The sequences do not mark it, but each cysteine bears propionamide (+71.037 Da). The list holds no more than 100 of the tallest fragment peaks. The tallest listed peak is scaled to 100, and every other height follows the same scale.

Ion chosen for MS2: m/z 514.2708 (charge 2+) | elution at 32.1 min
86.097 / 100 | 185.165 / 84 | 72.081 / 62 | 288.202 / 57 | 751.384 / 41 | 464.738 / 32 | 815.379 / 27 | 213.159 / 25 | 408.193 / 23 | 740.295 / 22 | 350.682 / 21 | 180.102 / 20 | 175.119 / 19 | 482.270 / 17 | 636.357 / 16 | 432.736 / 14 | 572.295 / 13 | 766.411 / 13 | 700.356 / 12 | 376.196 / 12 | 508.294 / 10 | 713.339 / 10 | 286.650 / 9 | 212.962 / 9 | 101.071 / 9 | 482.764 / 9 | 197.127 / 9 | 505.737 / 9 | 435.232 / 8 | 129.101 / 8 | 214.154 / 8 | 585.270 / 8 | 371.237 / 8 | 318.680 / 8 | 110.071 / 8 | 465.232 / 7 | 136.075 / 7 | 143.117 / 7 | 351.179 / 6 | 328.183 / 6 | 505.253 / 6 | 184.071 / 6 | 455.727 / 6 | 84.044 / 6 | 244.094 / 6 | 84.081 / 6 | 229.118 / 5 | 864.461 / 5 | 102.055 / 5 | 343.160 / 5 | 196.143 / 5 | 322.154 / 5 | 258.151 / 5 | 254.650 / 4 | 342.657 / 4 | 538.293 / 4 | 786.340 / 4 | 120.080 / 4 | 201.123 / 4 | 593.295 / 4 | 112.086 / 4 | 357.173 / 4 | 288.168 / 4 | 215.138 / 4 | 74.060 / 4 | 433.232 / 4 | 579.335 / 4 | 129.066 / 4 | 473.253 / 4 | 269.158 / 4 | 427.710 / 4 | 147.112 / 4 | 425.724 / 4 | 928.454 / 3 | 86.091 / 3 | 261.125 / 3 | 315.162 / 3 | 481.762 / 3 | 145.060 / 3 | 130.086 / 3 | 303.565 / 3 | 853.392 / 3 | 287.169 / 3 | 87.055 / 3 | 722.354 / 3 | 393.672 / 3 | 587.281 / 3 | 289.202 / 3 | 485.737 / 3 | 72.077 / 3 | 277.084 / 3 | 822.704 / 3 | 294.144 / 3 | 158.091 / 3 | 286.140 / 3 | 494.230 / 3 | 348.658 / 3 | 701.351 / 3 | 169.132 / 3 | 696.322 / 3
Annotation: immonium V (72.081); immonium L/I (86.097); int. GA-CO (101.071); immonium H (110.071); immonium R-NH3 (112.086); int. GA (129.066); y1-NH3 (158.091); y1 (175.119); a2 (185.165); int. LD-CO (201.123); b2 (213.159); int. LD (229.118); int. DGA (244.094); y4-CH4SO++ (254.650); int. LM(ox) (261.125); int. LDG (286.140); y4++ (286.650); y6-CH4SO++ (318.680); y2 (322.154); b3 (328.183); y6++ (350.682); int. LDGA (357.173); y3-CH4SO (371.237); y7-CH4SO++ (376.196); y7++ (408.193); y8-CH4SO++ (432.736); y3 (435.232); y8-H2O++ (455.727); y8++ (464.738); parent-CH4SO++ (482.270); y4-CH4SO (508.294); y4 (572.295); y5-CH4SO (579.335); b6 (593.295); y6-CH4SO (636.357); y6 (700.356); y7-CH4SO (751.384); y7 (815.379); y8-CH4SO (864.461); y8 (928.454)
Match: VLDGAHLM(ox)R
Reliability: confident
Backbone bonds with an ion: 7 of 8
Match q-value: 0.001
Measured neutral mass: 1026.527 Da
Cleavage: one end was not made by the enzyme

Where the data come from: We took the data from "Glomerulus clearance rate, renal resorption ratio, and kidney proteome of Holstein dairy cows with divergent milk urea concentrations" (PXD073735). The sample was obtained from Bos taurus. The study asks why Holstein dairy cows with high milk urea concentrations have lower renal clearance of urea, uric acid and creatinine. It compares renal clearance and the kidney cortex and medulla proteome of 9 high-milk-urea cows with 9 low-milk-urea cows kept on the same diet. Sample conditions: strain: German Holstein; material: kidney cortex and medulla; medium: total mixed ration, 15% crude protein. The proteins had been digested by trypsin. The data come from Q Exactive HF.